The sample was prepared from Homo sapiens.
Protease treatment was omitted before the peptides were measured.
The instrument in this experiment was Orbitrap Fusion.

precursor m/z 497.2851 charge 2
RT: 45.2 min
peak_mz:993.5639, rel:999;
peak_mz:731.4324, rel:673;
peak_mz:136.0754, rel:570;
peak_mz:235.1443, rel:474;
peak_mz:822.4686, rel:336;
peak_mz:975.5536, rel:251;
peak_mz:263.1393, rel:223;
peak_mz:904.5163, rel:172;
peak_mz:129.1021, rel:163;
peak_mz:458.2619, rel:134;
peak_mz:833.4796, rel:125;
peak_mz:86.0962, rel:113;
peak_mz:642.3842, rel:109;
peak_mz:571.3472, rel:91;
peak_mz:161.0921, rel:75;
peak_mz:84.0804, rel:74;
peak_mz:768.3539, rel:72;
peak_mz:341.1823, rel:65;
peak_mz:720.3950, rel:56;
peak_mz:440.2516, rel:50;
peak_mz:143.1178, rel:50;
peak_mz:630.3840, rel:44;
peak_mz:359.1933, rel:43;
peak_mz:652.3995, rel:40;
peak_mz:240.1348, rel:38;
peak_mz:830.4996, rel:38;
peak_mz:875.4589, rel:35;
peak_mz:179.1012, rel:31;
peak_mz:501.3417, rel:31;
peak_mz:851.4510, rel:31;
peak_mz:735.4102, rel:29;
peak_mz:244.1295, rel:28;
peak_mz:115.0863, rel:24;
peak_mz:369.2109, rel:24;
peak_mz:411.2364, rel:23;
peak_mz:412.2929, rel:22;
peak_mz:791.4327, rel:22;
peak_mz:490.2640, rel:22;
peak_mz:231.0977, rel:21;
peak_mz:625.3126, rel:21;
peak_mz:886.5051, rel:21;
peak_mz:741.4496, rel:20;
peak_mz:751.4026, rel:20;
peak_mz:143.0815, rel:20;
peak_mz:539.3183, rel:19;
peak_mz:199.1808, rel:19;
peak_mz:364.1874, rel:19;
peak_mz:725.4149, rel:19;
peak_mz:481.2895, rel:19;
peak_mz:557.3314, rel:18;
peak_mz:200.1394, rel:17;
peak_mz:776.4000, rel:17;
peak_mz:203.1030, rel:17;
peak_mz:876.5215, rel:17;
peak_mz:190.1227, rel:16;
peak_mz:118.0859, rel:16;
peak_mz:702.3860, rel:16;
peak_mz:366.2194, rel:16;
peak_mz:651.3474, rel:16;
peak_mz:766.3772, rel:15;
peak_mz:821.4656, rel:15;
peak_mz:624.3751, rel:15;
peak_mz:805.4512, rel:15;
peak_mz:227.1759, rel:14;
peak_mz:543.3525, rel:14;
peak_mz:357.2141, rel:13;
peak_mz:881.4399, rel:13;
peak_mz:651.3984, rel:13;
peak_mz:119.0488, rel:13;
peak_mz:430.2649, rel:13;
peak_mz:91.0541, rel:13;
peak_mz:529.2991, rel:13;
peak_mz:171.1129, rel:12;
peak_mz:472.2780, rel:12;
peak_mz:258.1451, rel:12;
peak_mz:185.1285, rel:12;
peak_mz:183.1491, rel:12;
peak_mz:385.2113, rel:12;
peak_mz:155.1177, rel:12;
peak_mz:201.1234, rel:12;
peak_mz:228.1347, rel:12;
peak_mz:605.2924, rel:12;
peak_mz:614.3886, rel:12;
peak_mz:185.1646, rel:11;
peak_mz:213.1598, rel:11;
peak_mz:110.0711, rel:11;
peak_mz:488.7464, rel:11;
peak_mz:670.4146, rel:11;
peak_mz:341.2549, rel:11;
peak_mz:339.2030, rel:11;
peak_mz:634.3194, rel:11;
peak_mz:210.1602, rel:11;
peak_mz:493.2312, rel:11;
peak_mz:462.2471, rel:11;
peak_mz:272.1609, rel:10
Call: YVTEKVLAA [almost certain]
Modifications: none; Calculated mass: 992.5542 Da
Assignments:
parent	993.5639
y7	731.4324
imm(Y)	136.0754
a2	235.1443
b2	263.1393
b8	904.5163
internal-VTEK	458.2619
b7	833.4796
imm(L/I)	86.0962
y2	161.0921
imm(K-17)	84.0804
b6	720.3950
y6	630.3840
internal-TEK	359.1933
internal-EK-18	240.1348
y8	830.4996
y5	501.3417
internal-KVLA	412.2929
internal-TE	231.0977
b8-18	886.5051
y2-18	143.0815
b3	364.1874
internal-TE-28	203.1030
a8	876.5215
b6-18	702.3860
y7(2+)	366.2194
y7-18(2+)	357.2141
internal-EK	258.1451
internal-LA	185.1285
internal-VT	201.1234
internal-VL-28	185.1646
internal-VL	213.1598
internal-KVL	341.2549
b4	493.2312
Apparently also in the isolation window: GLPNRLPPGA (2+, m/z 496.29): b2 171.1129, y3 244.1295, y4 341.1823, b6 651.3984, y8 821.4656